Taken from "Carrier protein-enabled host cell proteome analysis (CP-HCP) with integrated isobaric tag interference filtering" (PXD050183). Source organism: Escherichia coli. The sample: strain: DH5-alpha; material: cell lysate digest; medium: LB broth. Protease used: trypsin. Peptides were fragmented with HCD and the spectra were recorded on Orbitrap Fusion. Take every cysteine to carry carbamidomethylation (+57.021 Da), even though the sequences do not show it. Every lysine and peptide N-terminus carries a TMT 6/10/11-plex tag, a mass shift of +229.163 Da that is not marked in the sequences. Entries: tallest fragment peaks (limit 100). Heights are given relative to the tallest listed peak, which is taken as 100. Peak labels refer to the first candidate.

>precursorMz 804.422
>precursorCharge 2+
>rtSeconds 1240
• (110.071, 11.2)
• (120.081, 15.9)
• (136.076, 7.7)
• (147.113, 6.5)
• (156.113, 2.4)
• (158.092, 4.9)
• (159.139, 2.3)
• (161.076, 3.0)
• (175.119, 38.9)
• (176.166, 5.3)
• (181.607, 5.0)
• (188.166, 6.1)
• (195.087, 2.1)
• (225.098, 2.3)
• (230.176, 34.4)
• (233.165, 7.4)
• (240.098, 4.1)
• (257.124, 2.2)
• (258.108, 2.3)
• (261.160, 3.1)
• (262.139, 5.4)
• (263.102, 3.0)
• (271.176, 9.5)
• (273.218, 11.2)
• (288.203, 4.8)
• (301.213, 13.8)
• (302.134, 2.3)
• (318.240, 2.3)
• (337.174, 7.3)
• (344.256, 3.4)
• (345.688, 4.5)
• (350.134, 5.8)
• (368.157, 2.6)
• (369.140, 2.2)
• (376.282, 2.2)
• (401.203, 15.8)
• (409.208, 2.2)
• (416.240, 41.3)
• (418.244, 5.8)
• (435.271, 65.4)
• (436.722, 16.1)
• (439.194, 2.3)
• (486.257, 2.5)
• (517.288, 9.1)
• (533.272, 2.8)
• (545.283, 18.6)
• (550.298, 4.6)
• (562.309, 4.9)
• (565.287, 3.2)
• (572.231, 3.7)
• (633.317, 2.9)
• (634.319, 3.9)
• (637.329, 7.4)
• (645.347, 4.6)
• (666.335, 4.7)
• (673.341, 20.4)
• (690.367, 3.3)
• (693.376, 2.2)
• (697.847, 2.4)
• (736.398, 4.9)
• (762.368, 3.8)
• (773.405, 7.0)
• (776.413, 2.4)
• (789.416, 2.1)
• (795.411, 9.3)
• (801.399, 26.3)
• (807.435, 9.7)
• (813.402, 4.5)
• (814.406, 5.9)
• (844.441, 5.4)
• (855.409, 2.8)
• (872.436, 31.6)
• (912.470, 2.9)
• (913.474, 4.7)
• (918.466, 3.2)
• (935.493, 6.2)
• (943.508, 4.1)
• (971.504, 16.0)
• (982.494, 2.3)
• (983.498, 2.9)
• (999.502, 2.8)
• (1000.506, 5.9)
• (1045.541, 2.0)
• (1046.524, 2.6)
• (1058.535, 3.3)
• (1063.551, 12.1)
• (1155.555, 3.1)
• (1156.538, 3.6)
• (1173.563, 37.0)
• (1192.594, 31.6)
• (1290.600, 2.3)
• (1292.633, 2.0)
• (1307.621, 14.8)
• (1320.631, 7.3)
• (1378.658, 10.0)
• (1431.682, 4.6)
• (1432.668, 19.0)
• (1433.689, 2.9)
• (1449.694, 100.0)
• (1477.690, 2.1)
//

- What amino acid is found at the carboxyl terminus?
  R (arginine).

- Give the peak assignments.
  m/z 175.119: y(1)
m/z 288.203: y(2)
m/z 435.271: y(3)
m/z 550.298: y(4)
m/z 637.329: y(5)
m/z 736.398: y(6)
m/z 807.435: y(7)
m/z 935.493: y(8)
m/z 1063.551: y(9)
m/z 1192.594: y(10)
m/z 1307.621: y(11)
m/z 416.240: b(2)
m/z 545.283: b(3)
m/z 673.341: b(4)
m/z 801.399: b(5)
m/z 872.436: b(6)
m/z 971.504: b(7)
m/z 1058.535: b(8)
m/z 1173.563: b(9)
m/z 1320.631: b(10)
m/z 1433.689: b(11)
m/z 158.092: y(1)-NH3
m/z 271.176: y(2)-NH3
m/z 418.244: y(3)-NH3
m/z 533.272: y(4)-NH3
m/z 789.416: y(7)-H2O
m/z 918.466: y(8)-NH3
m/z 1045.541: y(9)-H2O
m/z 1046.524: y(9)-NH3
m/z 1290.600: y(11)-NH3
m/z 855.409: b(6)-NH3
m/z 1155.555: b(9)-H2O
m/z 1156.538: b(9)-NH3
m/z 517.288: a(3)
m/z 844.441: a(6)
m/z 943.508: a(7)
m/z 1292.633: a(10)
m/z 795.411: prec-H2O++
m/z 233.165: int(FI-CO)
m/z 240.098: int(EQ-H2O)
m/z 257.124: int(QQ)
m/z 258.108: int(EQ)
m/z 261.160: int(FI)
m/z 263.102: int(DF)
m/z 302.134: int(VSD)
m/z 350.134: int(SDF)
m/z 120.081: imm(F)

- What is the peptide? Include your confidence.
  - ADEQQAVSDFIR [0.99]